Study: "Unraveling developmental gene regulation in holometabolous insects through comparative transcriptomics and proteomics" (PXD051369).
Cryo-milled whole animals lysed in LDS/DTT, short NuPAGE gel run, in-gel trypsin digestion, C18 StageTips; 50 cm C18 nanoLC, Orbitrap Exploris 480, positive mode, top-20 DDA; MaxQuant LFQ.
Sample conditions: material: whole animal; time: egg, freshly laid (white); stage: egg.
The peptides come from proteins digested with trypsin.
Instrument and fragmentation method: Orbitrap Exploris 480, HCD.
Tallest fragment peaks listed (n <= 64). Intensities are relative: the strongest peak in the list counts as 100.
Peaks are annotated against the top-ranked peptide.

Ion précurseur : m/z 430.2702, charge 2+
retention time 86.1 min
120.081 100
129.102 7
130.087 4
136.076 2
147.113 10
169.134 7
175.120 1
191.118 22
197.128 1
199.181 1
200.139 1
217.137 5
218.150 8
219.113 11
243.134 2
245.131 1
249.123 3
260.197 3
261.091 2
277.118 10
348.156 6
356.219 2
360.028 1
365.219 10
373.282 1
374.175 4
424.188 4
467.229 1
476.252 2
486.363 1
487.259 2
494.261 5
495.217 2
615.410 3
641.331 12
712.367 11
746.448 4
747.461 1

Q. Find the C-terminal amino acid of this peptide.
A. That is lysine (K).

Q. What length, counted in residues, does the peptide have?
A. 7 residues.

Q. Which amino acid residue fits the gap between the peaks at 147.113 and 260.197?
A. The gap comes to 113.084. The residue that fits is leucine or isoleucine (L/I), residue mass 113.084.

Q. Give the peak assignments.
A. 147.11 = y1 +K; 260.20 = y2 +I; 373.28 = y3 +L; 486.36 = y4 +I; 615.41 = y5 +E; 746.45 = y6 +M; 245.13 = b2 +IM; 374.18 = b3 +E; 487.26 = b4 +I; 129.10 = y1-H2O; 130.09 = y1-NH3; 365.22 = y6-NH3++; 217.14 = a2

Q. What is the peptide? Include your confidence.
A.
* IMEILIK (confidence 99%)

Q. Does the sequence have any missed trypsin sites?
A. None present.

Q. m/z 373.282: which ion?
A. What appears at m/z 373.282 is y3, namely the last 3 residues (LIK), charge 1+.